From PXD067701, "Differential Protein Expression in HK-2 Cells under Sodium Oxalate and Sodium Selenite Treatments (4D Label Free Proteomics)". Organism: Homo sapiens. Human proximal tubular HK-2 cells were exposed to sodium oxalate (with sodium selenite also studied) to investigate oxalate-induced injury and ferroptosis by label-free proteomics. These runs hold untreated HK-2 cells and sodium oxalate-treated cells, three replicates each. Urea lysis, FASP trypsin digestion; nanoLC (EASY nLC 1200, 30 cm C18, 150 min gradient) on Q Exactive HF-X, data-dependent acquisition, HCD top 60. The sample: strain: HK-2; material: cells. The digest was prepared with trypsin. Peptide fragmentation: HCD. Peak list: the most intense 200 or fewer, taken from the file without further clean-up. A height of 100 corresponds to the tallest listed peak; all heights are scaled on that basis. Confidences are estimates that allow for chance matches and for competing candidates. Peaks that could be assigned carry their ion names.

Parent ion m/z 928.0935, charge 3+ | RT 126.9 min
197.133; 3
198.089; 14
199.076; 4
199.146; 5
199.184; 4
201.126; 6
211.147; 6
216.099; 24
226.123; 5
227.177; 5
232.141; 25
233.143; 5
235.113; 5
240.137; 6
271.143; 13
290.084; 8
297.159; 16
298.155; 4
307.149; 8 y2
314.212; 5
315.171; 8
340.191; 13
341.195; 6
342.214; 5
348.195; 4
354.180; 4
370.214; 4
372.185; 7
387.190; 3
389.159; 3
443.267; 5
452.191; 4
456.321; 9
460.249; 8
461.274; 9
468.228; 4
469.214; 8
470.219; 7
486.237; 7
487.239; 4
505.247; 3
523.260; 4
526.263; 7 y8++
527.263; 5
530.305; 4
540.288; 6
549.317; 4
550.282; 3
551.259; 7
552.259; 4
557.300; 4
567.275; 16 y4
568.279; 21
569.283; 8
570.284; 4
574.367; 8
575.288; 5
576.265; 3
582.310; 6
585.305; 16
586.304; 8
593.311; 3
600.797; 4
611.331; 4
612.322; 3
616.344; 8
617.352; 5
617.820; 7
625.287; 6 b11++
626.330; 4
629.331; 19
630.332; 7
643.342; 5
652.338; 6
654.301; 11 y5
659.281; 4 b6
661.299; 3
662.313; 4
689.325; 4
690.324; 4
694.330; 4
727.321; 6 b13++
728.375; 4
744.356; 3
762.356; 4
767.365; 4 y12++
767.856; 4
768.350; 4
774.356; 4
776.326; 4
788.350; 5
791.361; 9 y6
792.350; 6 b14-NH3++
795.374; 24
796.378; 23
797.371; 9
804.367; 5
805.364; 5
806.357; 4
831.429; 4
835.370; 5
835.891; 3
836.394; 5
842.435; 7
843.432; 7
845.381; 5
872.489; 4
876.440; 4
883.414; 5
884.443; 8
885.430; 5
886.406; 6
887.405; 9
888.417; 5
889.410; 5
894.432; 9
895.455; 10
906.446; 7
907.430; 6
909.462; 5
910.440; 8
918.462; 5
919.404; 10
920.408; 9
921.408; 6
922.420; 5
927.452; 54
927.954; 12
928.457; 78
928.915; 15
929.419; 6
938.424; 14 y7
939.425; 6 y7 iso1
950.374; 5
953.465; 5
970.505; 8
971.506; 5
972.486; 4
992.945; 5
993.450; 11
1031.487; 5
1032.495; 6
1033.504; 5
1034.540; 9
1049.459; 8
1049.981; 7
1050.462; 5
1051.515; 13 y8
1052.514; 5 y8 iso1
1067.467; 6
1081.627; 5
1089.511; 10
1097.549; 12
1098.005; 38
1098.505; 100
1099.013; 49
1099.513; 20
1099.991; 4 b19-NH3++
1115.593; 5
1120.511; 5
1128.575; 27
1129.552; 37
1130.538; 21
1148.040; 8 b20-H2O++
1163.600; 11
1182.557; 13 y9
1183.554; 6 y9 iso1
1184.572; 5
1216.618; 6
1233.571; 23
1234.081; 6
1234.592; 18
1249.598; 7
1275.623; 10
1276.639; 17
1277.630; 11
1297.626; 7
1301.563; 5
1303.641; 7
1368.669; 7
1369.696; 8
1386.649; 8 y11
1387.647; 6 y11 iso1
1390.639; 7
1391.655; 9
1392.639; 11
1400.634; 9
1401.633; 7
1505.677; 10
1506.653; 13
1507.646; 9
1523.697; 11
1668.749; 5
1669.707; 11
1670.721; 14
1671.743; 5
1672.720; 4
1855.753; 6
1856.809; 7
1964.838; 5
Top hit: EGNDKDFTLNDFGFMIFHSPYC[Carbamidomethyl]K (prob. 90%)
Theoretical neutral mass: 2781.2203 Da | Precursor mass error: +13.8 ppm | Intensity explained: 9% | Bond coverage: 11 of 22 | Observed mass: 2781.259 Da